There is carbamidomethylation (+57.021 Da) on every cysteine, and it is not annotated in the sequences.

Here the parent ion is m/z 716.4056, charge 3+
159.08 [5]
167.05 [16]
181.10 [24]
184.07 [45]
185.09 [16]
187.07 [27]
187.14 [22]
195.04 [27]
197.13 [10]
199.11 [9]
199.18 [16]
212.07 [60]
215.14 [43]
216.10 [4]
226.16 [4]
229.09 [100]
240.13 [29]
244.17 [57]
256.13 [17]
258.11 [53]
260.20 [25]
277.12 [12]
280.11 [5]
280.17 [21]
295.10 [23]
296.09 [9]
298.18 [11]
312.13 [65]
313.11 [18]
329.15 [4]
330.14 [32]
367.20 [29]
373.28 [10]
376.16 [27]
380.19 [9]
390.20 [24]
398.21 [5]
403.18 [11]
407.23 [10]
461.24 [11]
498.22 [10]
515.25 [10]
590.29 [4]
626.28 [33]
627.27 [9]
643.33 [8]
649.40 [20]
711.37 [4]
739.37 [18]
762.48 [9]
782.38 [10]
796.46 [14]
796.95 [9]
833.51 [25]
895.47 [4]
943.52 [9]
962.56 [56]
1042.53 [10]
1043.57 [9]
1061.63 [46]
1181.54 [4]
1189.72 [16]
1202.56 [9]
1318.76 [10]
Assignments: {"y(3)++": 187.14, "internal TL-H2O": 197.13, "b(2)-NH3+": 212.07, "internal TL": 215.14, "internal NT": 216.10, "b(2)+": 229.09, "y(2)+": 260.20, "internal FE": 277.12, "b(3)-H2O+": 312.13, "b(3)+": 330.14, "y(3)+": 373.28, "internal LFE": 390.20, "internal TTAE": 403.18, "y(5)+": 649.40, "y(6)+": 762.48, "y(7)+": 833.51, "y(8)+": 962.56, "y(9)+": 1061.63, "y(10)+": 1189.72, "y(11)+": 1318.76}
Likeliest peptide: NNTLITTAEKVEALFELIK
P(correct): 0.99
Other candidates: none close
Mods: none | Calculated mass: 2146.1885 Da | Bond coverage: 11 of 18 | Order not shown by the fragments: L4-A8, F15-E16, I18-K19

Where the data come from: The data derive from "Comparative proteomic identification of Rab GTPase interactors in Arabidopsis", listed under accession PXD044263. Sample source (organism): Arabidopsis thaliana. Proteolysis: trypsin. The instrument was Q Exactive.